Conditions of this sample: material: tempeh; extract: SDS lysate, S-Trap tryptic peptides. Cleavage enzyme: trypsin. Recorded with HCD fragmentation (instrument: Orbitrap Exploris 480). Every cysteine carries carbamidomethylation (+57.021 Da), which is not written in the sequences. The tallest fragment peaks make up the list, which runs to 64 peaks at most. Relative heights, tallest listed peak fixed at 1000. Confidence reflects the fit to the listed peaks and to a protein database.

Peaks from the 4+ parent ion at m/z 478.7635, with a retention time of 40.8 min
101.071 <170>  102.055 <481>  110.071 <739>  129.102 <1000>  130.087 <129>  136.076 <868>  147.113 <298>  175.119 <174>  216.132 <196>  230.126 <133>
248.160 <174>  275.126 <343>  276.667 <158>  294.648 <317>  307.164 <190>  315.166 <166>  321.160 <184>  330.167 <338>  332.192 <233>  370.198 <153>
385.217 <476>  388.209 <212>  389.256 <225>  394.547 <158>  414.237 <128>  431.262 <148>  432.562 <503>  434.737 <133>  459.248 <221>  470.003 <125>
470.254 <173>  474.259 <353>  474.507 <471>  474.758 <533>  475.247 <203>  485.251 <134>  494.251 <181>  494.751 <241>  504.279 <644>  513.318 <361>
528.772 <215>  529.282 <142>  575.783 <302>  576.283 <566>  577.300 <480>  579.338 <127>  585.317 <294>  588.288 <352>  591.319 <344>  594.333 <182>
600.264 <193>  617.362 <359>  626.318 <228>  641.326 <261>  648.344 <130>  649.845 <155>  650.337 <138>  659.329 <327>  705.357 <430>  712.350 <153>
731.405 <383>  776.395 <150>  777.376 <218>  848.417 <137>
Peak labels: 175.119 (y1), 389.256 (y3), 504.279 (y4), 617.362 (y5), 731.405 (y6), 434.737 (y7^2), 485.251 (y8^2), 528.772 (y9^2), 585.317 (y10^2), 649.845 (y11^2), 385.217 (b3), 513.318 (b4), 591.319 (b10^2), 394.547 (b10^3), 648.344 (b11^2), 432.562 (b11^3), 470.254 (b12^3), 641.326 (y11-NH3^2), 248.160 (b4-H2O^2), 474.259 (precursor-H2O^4), 474.507 (precursor-NH3^4), 330.167 (internal ELS), 102.055 (imm. E), 110.071 (imm. H), 474.758 (precursor-NH3^4 iso1)
Candidates, best first:
1. RVEKTELSTHNIDTIR: 99%
Mods: none
Monoisotopic mass: 1911.0174 Da
Explained intensity: 45%
Backbone bonds with an ion: 12 of 15
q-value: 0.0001
Measured neutral mass: 1911.025 Da
Residues the ladder does not order: R1-E3, T14-I15